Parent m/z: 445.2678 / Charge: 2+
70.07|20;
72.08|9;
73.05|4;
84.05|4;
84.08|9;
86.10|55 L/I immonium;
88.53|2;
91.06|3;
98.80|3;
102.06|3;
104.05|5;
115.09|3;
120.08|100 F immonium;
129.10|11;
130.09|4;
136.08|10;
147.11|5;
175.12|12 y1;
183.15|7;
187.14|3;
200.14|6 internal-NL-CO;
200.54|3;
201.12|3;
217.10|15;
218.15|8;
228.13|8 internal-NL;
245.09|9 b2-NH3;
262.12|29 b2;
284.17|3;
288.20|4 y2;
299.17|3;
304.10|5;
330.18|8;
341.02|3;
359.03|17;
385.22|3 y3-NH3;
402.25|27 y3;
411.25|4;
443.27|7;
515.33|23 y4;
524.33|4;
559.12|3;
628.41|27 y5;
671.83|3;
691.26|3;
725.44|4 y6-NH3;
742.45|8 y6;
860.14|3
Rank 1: FNLLNLR
Estimated probability: 99%
Mods: none | Molecular formula: C41H68N12O10 | Calculated mass: 888.5181 Da | Cleavages seen: 6 of 6

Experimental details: Species of origin: Maribacter sp. MAR_2009_72. Recorded for this sample: strain: MAR_2009_72 (DSM 29384); material: cells; medium: HaHa_100V with 0.3 g/L casamino acids; treatment: galactose; dose: 2 g/L; time: harvest at OD600 0.25. The proteins had been digested by trypsin. The spectra come from Q Exactive HF, and fragmentation was by HCD.